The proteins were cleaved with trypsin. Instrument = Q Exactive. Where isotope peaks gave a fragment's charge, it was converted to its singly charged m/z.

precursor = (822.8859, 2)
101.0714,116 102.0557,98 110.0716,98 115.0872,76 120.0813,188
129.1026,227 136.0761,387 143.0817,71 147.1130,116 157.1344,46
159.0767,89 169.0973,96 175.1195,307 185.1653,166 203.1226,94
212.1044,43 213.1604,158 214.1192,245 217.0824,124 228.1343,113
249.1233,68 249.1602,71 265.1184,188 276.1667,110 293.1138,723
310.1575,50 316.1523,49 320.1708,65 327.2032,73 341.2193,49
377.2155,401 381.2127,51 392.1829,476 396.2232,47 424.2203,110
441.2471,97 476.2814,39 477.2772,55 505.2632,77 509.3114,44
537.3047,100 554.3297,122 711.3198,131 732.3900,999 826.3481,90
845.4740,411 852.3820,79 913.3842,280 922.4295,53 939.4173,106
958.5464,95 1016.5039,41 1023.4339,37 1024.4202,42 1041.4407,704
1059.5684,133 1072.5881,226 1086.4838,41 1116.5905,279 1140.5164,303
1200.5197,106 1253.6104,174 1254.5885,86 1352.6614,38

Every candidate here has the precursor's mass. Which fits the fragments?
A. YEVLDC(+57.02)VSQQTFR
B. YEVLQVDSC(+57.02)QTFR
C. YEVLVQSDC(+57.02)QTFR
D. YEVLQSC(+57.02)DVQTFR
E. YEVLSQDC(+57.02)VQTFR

Select C (YEVLVQSDC(+57.02)QTFR). In terms of matched b and y ions, the counts are 7 for A, 10 for B, 12 for C, 7 for D and 7 for E.

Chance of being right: 0.99
Labelled peaks: 101.0714 = immonium Q, 102.0557 = immonium E, 120.0813 = immonium F, 136.0761 = immonium Y, 175.1195 = y1, 185.1653 = VL-CO internal, 213.1604 = VL internal, 228.1343 = VQ internal, 249.1233 = TF internal, 265.1184 = a2, 293.1138 = b2, 341.2193 = LVQ internal, 392.1829 = b3, 505.2632 = b4, 711.3198 = y5, 732.3900 = b6, 826.3481 = y6, 913.3842 = y7, 1023.4339 = y8-H2O, 1024.4202 = y8-NH3, 1041.4407 = y8, 1140.5164 = y9, 1253.6104 = y10, 1352.6614 = y11